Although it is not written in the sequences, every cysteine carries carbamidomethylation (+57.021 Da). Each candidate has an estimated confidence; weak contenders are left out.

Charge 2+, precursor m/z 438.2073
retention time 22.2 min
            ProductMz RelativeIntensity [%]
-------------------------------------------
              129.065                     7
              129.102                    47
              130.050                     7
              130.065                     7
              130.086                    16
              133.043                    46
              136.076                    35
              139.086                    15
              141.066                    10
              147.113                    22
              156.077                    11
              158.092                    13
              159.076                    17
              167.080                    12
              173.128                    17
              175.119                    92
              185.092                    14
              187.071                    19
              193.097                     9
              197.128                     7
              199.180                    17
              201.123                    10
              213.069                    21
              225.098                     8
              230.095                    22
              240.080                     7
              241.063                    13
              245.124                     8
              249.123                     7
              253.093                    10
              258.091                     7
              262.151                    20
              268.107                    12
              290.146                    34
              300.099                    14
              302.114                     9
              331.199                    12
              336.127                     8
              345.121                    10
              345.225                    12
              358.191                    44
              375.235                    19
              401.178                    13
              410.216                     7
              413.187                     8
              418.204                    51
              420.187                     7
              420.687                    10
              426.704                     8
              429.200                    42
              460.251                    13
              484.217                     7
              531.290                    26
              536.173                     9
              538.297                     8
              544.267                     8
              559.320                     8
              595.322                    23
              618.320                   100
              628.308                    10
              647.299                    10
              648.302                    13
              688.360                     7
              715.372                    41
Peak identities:
175.119	y1 +R
290.146	y2 +D
418.204	y3 +Q
531.290	y4 +I
618.320	y5 +S
715.372	y6 +P
358.191	y6++
258.091	b2 +CP
345.121	b3 +S
158.092	y1-NH3
401.178	y3-NH3
240.080	b2-H2O
133.043	a1
230.095	a2
429.200	parent-H2O++
167.080	internal PS-H2O
173.128	internal SI-CO
185.092	internal PS
201.123	internal SI
Proposed peptide: CPSIQDR
Probability: 0.99
Lower-ranked matches: none
Bonds covered: 6 of 6
Organism: Homo sapiens
Observed mass: 874.400 Da
Cleavage: one end was not made by the enzyme

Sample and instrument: Organism: Homo sapiens. The protein sample was treated with trypsin for digestion. Peptides were fragmented with HCD and the spectra were recorded on Q Exactive.